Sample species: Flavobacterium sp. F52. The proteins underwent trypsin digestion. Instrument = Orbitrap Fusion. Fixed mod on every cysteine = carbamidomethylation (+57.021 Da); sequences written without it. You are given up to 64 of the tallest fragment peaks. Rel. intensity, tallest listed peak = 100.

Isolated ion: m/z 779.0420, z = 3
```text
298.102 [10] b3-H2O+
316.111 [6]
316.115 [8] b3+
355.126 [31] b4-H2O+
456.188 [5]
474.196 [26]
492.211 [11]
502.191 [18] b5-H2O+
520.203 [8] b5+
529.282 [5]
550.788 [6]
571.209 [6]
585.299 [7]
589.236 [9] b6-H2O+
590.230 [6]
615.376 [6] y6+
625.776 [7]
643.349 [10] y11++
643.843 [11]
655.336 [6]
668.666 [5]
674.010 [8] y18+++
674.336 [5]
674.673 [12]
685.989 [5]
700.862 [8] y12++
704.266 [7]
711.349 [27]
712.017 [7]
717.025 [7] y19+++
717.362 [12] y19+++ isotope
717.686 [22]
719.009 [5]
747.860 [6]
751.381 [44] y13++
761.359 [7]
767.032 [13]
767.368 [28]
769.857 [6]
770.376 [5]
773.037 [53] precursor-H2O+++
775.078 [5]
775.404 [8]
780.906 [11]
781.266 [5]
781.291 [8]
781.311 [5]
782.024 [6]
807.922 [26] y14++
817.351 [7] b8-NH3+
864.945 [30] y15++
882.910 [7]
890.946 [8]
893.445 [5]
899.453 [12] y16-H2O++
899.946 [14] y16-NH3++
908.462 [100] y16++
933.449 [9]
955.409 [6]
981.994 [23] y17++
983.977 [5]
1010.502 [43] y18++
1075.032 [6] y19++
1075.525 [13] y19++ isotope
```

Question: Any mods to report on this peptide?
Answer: None to report.

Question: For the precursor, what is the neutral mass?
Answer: 2334.104 Da, which is the difference m/z − 1.00728 multiplied by 3.

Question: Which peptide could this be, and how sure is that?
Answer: EGEGFSNLTDEEFKHNVALAK - 99%